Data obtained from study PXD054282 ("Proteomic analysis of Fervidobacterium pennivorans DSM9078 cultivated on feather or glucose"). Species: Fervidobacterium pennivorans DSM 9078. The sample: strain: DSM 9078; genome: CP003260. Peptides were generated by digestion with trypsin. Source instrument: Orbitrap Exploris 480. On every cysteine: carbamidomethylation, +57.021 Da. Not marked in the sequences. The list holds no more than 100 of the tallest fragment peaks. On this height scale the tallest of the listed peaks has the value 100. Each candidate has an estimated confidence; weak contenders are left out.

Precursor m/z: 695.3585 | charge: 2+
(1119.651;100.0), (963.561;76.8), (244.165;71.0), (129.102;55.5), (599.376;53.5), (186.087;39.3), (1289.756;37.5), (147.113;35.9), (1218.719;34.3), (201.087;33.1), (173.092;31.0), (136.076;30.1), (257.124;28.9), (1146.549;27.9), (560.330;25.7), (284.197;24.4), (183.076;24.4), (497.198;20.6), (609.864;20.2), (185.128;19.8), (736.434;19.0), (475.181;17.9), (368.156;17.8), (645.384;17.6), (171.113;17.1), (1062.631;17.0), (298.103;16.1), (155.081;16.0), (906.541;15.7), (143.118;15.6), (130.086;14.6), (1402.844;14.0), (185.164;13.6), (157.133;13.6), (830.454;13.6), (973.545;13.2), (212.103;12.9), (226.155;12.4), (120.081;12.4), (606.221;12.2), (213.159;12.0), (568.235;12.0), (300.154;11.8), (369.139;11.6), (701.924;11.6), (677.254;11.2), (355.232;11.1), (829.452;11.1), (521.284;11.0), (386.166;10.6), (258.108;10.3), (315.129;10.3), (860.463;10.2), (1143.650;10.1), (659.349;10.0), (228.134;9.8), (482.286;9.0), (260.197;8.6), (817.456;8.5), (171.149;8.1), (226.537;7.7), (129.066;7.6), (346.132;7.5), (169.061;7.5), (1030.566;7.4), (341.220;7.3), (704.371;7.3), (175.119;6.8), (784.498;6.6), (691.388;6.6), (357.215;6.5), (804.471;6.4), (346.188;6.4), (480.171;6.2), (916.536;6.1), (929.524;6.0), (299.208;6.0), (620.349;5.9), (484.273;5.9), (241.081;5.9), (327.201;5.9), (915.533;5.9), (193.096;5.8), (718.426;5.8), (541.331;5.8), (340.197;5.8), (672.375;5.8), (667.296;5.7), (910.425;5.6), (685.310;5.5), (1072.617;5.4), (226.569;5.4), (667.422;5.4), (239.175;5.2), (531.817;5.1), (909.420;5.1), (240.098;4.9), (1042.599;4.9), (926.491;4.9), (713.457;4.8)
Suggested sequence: (pyro)-QYAEMALKLDPK, strong
PTMs: cyclisation to pyroglutamate on the N-terminus
Formula: C63H100N14O19S
Theoretical neutral mass: 1388.7010 Da
Precursor error: +1.0 ppm
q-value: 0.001
From protein: Uncharacterized protein (Ferpe_1340, H9UD24)
Peak annotations:
129.102 → y1-18
130.086 → y1-17
136.076 → imm Y
147.113 → y1
226.155 → y2-18
244.165 → y2
475.181 → b4
606.221 → b5
677.254 → b6
713.457 → y6
784.498 → y7
915.533 → y8
916.536 → y8 13C
1146.549 → b10